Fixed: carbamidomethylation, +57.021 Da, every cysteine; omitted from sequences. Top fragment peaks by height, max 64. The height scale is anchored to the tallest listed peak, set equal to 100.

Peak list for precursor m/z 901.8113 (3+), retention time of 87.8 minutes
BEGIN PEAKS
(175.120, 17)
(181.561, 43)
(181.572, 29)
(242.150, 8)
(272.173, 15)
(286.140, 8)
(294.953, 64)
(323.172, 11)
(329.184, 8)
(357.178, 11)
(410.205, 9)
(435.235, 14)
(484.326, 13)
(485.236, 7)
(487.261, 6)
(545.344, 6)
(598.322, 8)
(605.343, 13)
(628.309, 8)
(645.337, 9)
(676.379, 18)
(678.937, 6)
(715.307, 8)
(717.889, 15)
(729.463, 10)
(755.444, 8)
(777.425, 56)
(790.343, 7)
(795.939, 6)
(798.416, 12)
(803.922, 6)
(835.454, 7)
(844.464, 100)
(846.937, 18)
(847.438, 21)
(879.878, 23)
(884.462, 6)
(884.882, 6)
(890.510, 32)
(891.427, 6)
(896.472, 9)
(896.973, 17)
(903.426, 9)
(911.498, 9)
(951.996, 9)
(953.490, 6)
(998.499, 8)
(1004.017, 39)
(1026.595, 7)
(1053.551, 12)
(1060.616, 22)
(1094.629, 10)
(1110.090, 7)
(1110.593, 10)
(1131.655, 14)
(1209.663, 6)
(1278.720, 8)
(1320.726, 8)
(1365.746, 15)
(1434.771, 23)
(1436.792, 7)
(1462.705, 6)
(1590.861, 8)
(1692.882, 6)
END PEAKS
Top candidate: AATDCTIGIIPPQSFAK[+42.0106]LTAK[+42.0106]YPR
Estimated confidence: 90%
Next best: none
Mods: acetylation on K17 and acetylation on K21
Elemental formula: C122H195N31O36S
Calculated mass: 2702.4102 Da
Error: +0.7 ppm
Matched intensity: 42%
Bonds covered: 15 of 23
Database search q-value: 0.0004
Observed mass: 2702.412 Da
Assigned peaks:
BEGIN PEAKS
(175.120, 17) <y1>
(181.561, 43) <none>
(181.572, 29) <none>
(242.150, 8) <none>
(272.173, 15) <y2>
(286.140, 8) <none>
(294.953, 64) <none>
(323.172, 11) <internal-PPQ>
(329.184, 8) <none>
(357.178, 11) <none>
(410.205, 9) <internal-PPQS>
(435.235, 14) <y3>
(484.326, 13) <none>
(485.236, 7) <none>
(487.261, 6) <none>
(545.344, 6) <none>
(598.322, 8) <none>
(605.343, 13) <y4>
(628.309, 8) <internal-PPQSFA>
(645.337, 9) <none>
(676.379, 18) <y5>
(678.937, 6) <none>
(715.307, 8) <b7-H2O>
(717.889, 15) <none>
(729.463, 10) <none>
(755.444, 8) <none>
(777.425, 56) <y6>
(790.343, 7) <b8>
(795.939, 6) <y13^2>
(798.416, 12) <none>
(803.922, 6) <none>
(835.454, 7) <y14-H2O^2>
(844.464, 100) <y14^2>
(846.937, 18) <none>
(847.438, 21) <none>
(879.878, 23) <none>
(884.462, 6) <none>
(884.882, 6) <none>
(890.510, 32) <y7>
(891.427, 6) <none>
(896.472, 9) <none>
(896.973, 17) <none>
(903.426, 9) <b9>
(911.498, 9) <none>
(951.996, 9) <none>
(953.490, 6) <none>
(998.499, 8) <b10-H2O>
(1004.017, 39) <none>
(1026.595, 7) <none>
(1053.551, 12) <none>
(1060.616, 22) <y8>
(1094.629, 10) <none>
(1110.090, 7) <none>
(1110.593, 10) <none>
(1131.655, 14) <y9>
(1209.663, 6) <none>
(1278.720, 8) <y10>
(1320.726, 8) <none>
(1365.746, 15) <y11>
(1434.771, 23) <none>
(1436.792, 7) <none>
(1462.705, 6) <none>
(1590.861, 8) <y13>
(1692.882, 6) <none>
END PEAKS

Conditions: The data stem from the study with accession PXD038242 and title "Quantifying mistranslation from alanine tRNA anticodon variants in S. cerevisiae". The analysed material came from Saccharomyces cerevisiae. The study measures how much alanine is wrongly incorporated into yeast proteins when cells express one of 57 alanine tRNAs with altered anticodons. Each strain carries a single-copy plasmid with one tRNA variant under doxycycline induction, and the proteome is analysed by LC-MS/MS to detect substitutions of the codon-specified amino acid by alanine. Sample conditions: material: cells; medium: medium lacking leucine and uracil. The proteins had been digested by trypsin. Spectra were acquired by HCD fragmentation; the instrument was Orbitrap Eclipse.